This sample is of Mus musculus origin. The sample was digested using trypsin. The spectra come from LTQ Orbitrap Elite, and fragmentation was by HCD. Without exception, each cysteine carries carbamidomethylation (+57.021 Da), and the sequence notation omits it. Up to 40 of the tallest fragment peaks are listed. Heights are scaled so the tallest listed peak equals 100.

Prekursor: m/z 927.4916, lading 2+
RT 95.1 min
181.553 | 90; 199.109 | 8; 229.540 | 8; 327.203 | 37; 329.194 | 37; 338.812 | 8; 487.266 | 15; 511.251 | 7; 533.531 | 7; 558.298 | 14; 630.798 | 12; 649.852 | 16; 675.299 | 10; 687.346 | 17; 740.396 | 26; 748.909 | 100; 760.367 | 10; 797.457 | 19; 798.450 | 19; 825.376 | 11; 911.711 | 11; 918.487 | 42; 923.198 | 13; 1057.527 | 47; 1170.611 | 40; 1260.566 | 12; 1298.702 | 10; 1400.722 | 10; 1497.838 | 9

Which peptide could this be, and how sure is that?
[-17.0265]-QFVPTKIEQIEAGTPGR
Assignment confidence: 99%

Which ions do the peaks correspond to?
748.909 y14++, 1057.527 y10, 918.487 prec-H2O++, 1170.611 y11, 327.203 internal PTK, 329.194 y3, 740.396 y14-NH3++, 797.457 b7, 798.450 y15++, 687.346 y7, 649.852 y12++, 487.266 y5, 558.298 y6, 1298.702 y12, 199.109 internal PT

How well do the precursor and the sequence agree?
The computed m/z is 927.4914; the error is therefore +0.2 ppm.